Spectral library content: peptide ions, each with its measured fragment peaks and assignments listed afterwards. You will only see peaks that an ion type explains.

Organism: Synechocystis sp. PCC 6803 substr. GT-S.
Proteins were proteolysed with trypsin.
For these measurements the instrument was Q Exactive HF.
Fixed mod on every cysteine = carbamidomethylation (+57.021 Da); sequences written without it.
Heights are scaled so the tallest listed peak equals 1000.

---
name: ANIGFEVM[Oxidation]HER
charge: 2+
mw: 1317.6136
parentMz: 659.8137
peaks:
  110.071: 57  # Imm-H
  120.081: 74  # Imm-F
  169.060: 111  # b2-NH3
  175.119: 138  # y1
  186.087: 1000  # b2
  271.177: 93  # a3
  299.171: 117  # b3
  304.160: 65  # y2
  339.166: 63  # b4-NH3
  356.193: 87  # b4
  441.218: 86  # y3
  482.219: 49  # y7 2+
  510.731: 222  # y8 2+
  524.257: 83  # y4-CH4SO
  535.273: 65  # y9-CH4SO 2+
  567.272: 260  # y9 2+
  588.253: 128  # y4
  624.299: 66  # y10 2+
  627.817: 162  # p-CH4SO 2+
  687.322: 175  # y5
  752.370: 119  # y6-CH4SO
  816.366: 214  # y6
  899.433: 113  # y7-CH4SO
  956.459: 316  # y8-CH4SO
  963.437: 156  # y7
  1020.455: 532  # y8
Posterior probability: 99%